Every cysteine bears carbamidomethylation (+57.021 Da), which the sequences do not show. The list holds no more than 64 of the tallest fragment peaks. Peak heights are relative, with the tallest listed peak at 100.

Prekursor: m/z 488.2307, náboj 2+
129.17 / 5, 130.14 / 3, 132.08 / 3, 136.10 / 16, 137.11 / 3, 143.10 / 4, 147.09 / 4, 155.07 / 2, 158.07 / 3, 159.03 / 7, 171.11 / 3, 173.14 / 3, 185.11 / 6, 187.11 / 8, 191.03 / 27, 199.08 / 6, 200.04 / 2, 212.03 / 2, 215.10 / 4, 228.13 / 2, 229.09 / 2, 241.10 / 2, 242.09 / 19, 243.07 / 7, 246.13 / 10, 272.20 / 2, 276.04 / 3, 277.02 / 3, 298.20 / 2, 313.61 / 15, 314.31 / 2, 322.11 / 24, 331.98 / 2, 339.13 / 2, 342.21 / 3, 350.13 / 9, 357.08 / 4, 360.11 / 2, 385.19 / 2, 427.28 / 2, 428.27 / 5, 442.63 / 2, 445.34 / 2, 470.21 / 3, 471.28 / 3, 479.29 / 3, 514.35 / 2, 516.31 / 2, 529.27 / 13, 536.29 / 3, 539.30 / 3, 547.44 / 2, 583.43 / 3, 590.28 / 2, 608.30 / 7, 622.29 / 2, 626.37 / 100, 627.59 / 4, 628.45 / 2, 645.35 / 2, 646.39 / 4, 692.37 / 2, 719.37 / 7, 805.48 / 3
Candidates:
#1 YWPTADGR(+10), 0.99
Monoisotopic mass: 974.4485 Da; Precursor error: -1.7 ppm; Intensity explained: 51%; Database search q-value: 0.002; Species: Homo sapiens; Order taken from the database: Y1-W2
Peak identities: immonium W = 159.03, y1 = 185.11, y2 = 242.09, y6++ = 313.61, a2 = 322.11, b2 = 350.13, y3 = 357.08, y4 = 428.27, y5 = 529.27, y6-H2O = 608.30, y6 = 626.37

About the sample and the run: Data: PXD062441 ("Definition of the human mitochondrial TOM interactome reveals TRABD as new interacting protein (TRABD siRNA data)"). The sample was sourced from Homo sapiens. Recorded for this sample: strain: HEK293 Flp-In T-REx; material: whole cell lysate; medium: SILAC DMEM high glucose with 10% dialyzed FBS; time: 72 h after siRNA transfection; silac mix: TRABD siRNA versus non-targeting siRNA. Peptides were generated by digestion with trypsin. The measurements used Orbitrap Ascend as the mass spectrometer and HCD for fragmentation. Expect fragment mass errors of up to 0.5 m/z.